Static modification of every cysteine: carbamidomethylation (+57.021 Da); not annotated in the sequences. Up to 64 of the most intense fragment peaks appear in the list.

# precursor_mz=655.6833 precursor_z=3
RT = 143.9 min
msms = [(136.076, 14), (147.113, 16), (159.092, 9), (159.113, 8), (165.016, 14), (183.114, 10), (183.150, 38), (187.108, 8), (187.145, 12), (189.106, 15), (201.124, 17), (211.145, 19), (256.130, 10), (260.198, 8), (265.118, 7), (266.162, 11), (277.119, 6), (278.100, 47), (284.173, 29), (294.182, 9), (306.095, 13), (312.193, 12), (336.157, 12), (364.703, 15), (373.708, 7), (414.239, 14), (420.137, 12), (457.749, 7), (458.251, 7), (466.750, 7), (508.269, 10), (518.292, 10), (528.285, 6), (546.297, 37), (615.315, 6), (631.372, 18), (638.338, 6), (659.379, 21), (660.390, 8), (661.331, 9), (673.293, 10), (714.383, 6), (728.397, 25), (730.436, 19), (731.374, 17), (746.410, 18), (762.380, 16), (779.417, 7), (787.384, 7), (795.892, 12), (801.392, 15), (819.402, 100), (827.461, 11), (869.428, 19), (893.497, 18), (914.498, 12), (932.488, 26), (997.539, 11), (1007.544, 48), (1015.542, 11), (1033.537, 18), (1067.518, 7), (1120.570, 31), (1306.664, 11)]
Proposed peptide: PLTYAISVSTLGTDYVHK (confidence 0.99)
PTMs: none
Chemical formula: C90H141N21O28
Calculated monoisotopic mass: 1964.0255 Da
Precursor mass error: +1.3 ppm
Intensity explained: 56%
Bonds covered: 12 of 17
Source protein: Glutaminase liver isoform, mitochondrial (Gls2, Q571F8)
Location: 223-240
Species: Mus musculus
Precursor neutral mass: 1964.028 Da
What each peak is:
819.402: y7
183.150: a2
546.297: b5
1120.570: y10
284.173: y2
932.488: y8
728.397: b7-H2O
659.379: b6
211.145: b2
746.410: b7
201.124: int(IS)
762.380: y6
147.113: y1
801.392: y7-H2O
136.076: imm. Y
336.157: int(TYA)
914.498: b9-H2O
312.193: b3
1306.664: y12
1015.542: b10-H2O
266.162: y2-H2O
827.461: b8-H2O
183.114: int(IS-H2O)
508.269: y9-H2O++
661.331: y5
294.182: b3-H2O
187.108: int(SV)
159.113: int(SV-CO)
466.750: y8++
265.118: int(TY)
528.285: b5-H2O

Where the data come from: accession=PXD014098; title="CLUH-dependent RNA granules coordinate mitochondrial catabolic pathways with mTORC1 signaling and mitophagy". Species: Mus musculus. Conditions of this sample: material: primary hepatocytes; genotype: liver-specific Cluh knockout. Cleavage enzyme: trypsin. The instrument in this experiment was Q Exactive; ions were fragmented by HCD.